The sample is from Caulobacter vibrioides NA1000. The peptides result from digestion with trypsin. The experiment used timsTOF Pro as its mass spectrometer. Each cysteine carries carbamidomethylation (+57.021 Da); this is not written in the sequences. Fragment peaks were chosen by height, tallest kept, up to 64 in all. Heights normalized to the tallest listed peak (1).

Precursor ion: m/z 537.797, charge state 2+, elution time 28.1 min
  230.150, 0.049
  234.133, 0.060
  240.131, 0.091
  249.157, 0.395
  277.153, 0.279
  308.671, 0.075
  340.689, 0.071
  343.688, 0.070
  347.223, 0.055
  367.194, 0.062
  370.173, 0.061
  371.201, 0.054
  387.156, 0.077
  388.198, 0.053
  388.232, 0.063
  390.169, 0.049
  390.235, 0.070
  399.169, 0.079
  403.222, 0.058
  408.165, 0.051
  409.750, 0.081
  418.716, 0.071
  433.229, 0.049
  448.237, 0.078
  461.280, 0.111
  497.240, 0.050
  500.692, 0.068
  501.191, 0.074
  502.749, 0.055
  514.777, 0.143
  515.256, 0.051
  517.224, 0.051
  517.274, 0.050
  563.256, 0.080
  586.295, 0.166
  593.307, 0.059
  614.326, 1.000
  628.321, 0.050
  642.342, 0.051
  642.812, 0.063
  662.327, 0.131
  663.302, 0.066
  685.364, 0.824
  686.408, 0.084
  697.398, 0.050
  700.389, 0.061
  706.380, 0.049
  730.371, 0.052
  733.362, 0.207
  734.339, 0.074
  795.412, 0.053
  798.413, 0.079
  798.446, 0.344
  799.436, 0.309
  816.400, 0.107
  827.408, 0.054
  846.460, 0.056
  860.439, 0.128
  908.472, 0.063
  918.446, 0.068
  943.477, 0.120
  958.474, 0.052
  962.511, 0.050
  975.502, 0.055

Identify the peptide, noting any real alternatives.
LYIAPENRV [0.98]

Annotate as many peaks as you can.
249.157: a2 | 277.153: b2 | 371.201: y3-NH3 | 388.232: y3 | 390.235: b3 | 461.280: b4 | 517.274: y4 | 614.326: y5 | 685.364: y6 | 798.446: y7

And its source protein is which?
Zinc metalloprotease (CCNA_03619, A0A0H3CCN8), residues 695 to 703.